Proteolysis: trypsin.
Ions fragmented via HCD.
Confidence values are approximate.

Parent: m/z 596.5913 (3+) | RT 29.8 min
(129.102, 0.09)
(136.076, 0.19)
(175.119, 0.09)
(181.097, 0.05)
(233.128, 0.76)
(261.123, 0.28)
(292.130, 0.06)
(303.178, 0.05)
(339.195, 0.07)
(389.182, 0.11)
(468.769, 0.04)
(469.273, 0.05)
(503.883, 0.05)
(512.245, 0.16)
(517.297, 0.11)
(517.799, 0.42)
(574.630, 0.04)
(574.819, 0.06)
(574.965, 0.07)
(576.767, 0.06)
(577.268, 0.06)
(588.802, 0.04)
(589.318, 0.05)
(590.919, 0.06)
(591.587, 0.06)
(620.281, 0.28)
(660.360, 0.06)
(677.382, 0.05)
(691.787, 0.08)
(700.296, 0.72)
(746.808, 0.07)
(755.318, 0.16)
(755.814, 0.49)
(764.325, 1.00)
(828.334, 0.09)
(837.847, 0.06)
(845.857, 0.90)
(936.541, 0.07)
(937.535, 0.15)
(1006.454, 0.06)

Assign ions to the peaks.
m/z 175.12: y1
m/z 303.18: y2
m/z 677.38: y5
m/z 339.20: y5 2+
m/z 512.25: y8 2+
m/z 576.77: y9 2+
m/z 620.28: y10 2+
m/z 700.30: y11 2+
m/z 764.33: y12 2+
m/z 845.86: y13 2+
m/z 261.12: b2
m/z 389.18: b3
m/z 589.32: y4-NH3
m/z 660.36: y5-NH3
m/z 1006.45: y8-NH3
m/z 691.79: y11-NH3 2+
m/z 755.32: y12-H2O 2+
m/z 755.81: y12-NH3 2+
m/z 233.13: a2
m/z 590.92: prec-NH3 3+
m/z 292.13: YQ internal
m/z 136.08: immonium Y
m/z 577.27: y9 2+ M+1

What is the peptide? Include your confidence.
- PYQC[Carbamidomethyl]SEC[Carbamidomethyl]GEAFRQR - 99%

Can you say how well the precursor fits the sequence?
The m/z calculates to 596.5911, so the error is +0.3 ppm.

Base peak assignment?
m/z 764.325 is labelled y12 2+, which refers to the last 12 residues (QCSECGEAFRQR), charge 2+.